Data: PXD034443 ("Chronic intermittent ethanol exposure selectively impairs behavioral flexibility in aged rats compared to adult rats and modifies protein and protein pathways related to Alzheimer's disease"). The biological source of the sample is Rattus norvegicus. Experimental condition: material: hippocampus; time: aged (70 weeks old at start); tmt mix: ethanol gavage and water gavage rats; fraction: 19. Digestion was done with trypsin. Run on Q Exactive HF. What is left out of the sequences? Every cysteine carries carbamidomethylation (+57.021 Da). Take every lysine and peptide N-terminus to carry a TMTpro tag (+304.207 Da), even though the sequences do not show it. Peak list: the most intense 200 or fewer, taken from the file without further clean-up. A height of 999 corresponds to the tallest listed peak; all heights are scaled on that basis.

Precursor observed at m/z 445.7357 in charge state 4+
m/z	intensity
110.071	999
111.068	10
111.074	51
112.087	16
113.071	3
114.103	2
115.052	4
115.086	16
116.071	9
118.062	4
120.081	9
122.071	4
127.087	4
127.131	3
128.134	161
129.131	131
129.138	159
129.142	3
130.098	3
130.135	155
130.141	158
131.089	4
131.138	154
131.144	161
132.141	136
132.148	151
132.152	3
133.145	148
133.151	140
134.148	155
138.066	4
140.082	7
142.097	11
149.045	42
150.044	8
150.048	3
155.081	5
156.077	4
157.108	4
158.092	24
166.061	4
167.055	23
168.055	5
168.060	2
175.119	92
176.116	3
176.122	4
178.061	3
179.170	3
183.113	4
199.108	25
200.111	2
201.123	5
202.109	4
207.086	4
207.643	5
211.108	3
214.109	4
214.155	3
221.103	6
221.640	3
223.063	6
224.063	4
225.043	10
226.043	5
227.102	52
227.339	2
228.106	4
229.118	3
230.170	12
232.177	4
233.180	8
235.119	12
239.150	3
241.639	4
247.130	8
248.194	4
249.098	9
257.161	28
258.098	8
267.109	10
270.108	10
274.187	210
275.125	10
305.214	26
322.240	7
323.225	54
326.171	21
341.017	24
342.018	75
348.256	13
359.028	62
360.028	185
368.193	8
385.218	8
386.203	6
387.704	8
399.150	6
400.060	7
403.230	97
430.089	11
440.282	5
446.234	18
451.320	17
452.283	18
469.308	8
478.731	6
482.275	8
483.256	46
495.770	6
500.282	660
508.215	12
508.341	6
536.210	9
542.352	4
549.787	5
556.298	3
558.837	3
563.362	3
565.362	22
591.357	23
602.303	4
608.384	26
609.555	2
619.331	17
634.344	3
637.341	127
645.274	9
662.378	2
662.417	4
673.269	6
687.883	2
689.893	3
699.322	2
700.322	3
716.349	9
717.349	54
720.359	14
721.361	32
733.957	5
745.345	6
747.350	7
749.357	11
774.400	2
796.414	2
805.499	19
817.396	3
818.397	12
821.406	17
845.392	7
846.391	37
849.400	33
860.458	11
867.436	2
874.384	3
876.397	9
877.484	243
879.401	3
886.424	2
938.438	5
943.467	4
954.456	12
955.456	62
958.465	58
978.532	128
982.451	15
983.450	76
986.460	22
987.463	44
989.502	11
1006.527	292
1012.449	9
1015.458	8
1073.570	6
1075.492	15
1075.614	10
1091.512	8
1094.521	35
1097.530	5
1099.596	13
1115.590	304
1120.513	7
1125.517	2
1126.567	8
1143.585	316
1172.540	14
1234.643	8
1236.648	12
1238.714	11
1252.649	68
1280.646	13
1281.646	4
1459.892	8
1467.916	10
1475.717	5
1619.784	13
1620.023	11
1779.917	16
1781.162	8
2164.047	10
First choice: FRPGDEHHPEVR 99%
Monoisotopic mass: 1778.9137 Da
Precursor error: -0.0 ppm
Matched intensity: 78%
Bonds covered: 10 of 11
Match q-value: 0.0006
Matched peaks: 110.071 is imm H, 500.282 is y4, 1143.585 is b7, 1115.590 is a7, 1006.527 is b6, 877.484 is b5, 274.187 is y2, 128.134 is reporter ion, 131.144 is reporter ion, 129.138 is reporter ion, 130.141 is reporter ion, 130.135 is reporter ion, 134.148 is reporter ion, 131.138 is reporter ion, 132.148 is reporter ion, 133.145 is reporter ion, 133.151 is reporter ion, 132.141 is reporter ion, 129.131 is reporter ion, 978.532 is a6, 637.341 is y5, 403.230 is y3, 175.119 is y1, 1252.649 is a8, 227.102 is int PE, 111.074 is imm H iso1, 483.256 is y4-NH3, 257.161 is y2-NH3, 305.214 is intact tag, 608.384 is b2, 199.108 is int PE-CO, 158.092 is y1-NH3, 591.357 is b2-NH3, 326.171 is int PEV, 452.283 is b1, 619.331 is y5-H2O, 112.087 is imm R-NH3, 1779.917 is precursor, 1075.492 is y9, 1172.540 is y10, 1280.646 is b8, 235.119 is int HP, 989.502 is b6-NH3, 860.458 is b5-NH3, 275.125 is int HH, 267.109 is int EH, 270.108 is int PGD, 120.081 is imm F, 249.098 is int EH-H2O, 536.210 is int PGDEH, 387.704 is y6²⁺, 385.218 is y3-H2O, 1126.567 is b7-NH3, 247.130 is int HH-CO, 482.275 is y4-H2O, 386.203 is y3-NH3, 673.269 is int PGDEHH, 399.150 is int PGDE, 201.123 is int EV-CO, 155.081 is int PG, 1281.646 is b8 iso1, 176.122 is y1 iso1, 157.108 is y1-H2O, 228.106 is int PE iso1, 127.087 is int PG-CO, 241.639 is y4-H2O²⁺, 132.152 is reporter ion, 129.142 is reporter ion, 211.108 is int EV-H2O, 127.131 is reporter ion, 229.118 is int EV, 886.424 is y7-NH3, 774.400 is y6, 200.111 is int PE-CO iso1